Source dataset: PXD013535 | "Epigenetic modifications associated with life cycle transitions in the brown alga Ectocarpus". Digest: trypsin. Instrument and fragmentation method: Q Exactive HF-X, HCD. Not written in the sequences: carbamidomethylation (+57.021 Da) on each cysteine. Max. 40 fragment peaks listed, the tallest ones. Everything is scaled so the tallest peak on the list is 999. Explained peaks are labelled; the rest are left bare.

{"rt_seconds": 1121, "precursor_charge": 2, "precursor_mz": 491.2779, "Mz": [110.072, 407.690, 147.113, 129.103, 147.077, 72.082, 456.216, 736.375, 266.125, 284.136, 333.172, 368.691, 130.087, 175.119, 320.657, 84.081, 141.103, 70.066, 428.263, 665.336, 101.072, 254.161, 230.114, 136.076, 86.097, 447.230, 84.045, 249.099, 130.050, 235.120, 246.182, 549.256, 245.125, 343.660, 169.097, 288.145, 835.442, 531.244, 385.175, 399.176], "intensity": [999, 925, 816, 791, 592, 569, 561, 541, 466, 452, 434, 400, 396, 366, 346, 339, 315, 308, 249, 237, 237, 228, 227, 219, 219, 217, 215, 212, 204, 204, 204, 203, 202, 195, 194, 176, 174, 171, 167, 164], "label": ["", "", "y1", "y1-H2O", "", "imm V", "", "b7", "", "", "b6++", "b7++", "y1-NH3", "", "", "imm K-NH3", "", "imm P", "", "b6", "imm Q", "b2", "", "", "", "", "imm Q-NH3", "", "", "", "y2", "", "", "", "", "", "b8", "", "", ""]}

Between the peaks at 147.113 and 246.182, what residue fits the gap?
The spacing of 99.069 matches valine (V), whose residue mass is 99.068.

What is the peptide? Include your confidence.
{"PRPDAQAVK": "high"}